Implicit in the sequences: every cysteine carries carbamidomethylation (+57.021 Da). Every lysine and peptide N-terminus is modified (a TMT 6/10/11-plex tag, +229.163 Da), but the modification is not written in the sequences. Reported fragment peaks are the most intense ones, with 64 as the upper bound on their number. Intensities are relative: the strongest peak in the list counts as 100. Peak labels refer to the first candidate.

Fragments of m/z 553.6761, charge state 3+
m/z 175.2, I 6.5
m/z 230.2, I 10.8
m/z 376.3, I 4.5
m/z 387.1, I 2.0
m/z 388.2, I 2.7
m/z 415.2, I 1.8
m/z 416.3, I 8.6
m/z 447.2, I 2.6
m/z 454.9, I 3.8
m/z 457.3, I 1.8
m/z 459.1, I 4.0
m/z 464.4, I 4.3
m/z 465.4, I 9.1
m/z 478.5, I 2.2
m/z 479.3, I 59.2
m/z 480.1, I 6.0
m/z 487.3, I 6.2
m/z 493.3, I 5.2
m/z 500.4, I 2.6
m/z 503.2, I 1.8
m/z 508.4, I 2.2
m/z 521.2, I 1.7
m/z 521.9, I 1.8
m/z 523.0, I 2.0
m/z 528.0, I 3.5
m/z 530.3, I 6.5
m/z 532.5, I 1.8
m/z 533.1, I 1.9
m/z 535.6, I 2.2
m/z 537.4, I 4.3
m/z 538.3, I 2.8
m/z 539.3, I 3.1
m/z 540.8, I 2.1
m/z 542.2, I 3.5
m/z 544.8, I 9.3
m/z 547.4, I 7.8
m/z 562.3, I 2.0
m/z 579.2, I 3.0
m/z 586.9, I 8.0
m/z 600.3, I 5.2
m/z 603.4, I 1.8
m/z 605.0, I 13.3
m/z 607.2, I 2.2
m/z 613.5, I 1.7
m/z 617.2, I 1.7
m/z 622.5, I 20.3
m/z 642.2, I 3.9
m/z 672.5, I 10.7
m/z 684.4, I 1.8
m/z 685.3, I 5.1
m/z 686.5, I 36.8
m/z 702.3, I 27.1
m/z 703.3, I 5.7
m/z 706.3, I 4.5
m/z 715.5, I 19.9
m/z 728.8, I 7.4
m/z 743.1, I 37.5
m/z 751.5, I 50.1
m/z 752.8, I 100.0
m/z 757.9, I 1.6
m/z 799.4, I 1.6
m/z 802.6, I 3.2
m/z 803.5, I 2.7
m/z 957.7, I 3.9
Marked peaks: 175.2 = y1, 508.4 = y4, 702.3 = y6, 530.3 = y7 2+, 586.9 = y8 2+, 622.5 = y9 2+, 416.3 = b1, 487.3 = b2, 600.3 = b3, 957.7 = b4, 479.3 = b4 2+, 528.0 = b5 2+, 605.0 = b7 2+, 686.5 = b8 2+, 743.1 = b9 2+, 388.2 = a1, 703.3 = y6 13C
What it could be:
* WALKPPGYLR (prob. 99%)
Elemental formula: C75[13C]8H129N17[15N]2O16
Mass error: -0.5 ppm
Matched intensity: 43%
Cleavages seen: 9 of 9
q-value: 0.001
Order not fixed by the main ion series: none

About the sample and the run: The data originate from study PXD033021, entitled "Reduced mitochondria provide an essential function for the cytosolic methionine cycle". The sample derives from Paratrimastix pyriformis. Sample conditions: material: cells; tmt channels: differential centrifugation subcellular fractions (LOPIT). The peptides result from digestion with trypsin. Measured on Orbitrap Fusion (CID). Expect fragment mass errors of up to 0.5 m/z.